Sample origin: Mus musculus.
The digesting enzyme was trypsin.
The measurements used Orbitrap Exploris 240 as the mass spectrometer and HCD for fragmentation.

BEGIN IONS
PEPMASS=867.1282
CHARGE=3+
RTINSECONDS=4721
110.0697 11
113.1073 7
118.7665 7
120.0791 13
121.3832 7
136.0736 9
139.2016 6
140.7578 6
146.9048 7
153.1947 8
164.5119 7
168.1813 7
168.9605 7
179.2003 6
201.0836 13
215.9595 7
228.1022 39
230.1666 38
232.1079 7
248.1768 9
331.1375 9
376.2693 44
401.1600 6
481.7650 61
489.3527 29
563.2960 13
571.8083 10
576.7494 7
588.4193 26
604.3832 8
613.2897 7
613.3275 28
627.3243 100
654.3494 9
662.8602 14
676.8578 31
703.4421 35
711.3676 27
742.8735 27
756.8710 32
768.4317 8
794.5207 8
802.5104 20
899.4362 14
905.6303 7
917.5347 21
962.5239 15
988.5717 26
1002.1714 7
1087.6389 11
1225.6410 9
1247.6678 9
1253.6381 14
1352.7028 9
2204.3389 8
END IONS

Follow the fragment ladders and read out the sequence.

From precursor m/z 867.1282 and charge 3+, the neutral mass comes to 2598.363 Da.

y series | from C-terminus | start H2O + H+ (19.018):
y1 376.2693: +357.2515 = K(+229.16)
y2 489.3527: +113.0834 = L/I
y3 588.4193: +99.0666 = V
y4 703.4421: +115.0228 = D
y5 802.5104: +99.0683 = V
y6 917.5347: +115.0243 = D
y7 988.5717: +71.0370 = A
y8 1087.6389: +99.0672 = V
y9 1247.6678: +160.0289 = C(+57.02)
Last y -> MH+ (whole peptide): 1351.70 = a gap that this step does not resolve

From the N-terminus, the b series, with one proton (1.007) as its origin:
b? 962.5239: +961.5166 = a gap that this step does not resolve
b? 1253.6381: +291.1142 = possibly Q + Y
b? 1352.7028: +99.0647 = V

These singly charged ions give only part of the sequence: [gap 961.5166][gap 291.1142]VC[+57.0215]VADVDVLK[+229.1629]. Read L as L or I.

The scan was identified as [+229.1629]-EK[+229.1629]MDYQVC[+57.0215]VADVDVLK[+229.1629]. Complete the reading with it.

- [+229.1629]-EK[+229.1629]MD: calculated 961.531, observed 961.5166
- YQ: calculated 291.122, observed 291.1142
The whole peptide comes to 2598.401 Da, against 2598.363 measured.

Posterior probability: 99%
Labelled peaks: 627.32 -> b6²⁺, 481.77 -> b4²⁺, 376.27 -> y1, 230.17 -> tag ion, 703.44 -> y4, 756.87 -> b8²⁺, 676.86 -> b7²⁺, 489.35 -> y2, 988.57 -> y7, 588.42 -> y3, 917.53 -> y6, 802.51 -> y5, 962.52 -> b4, 1253.64 -> b6, 899.44 -> b11²⁺, 563.30 -> b5²⁺, 1087.64 -> y8, 1352.70 -> b7, 1247.67 -> y9, 1225.64 -> a6, 136.07 -> imm Y, 331.14 -> int C[+57.0215]VA, 401.16 -> int ADVD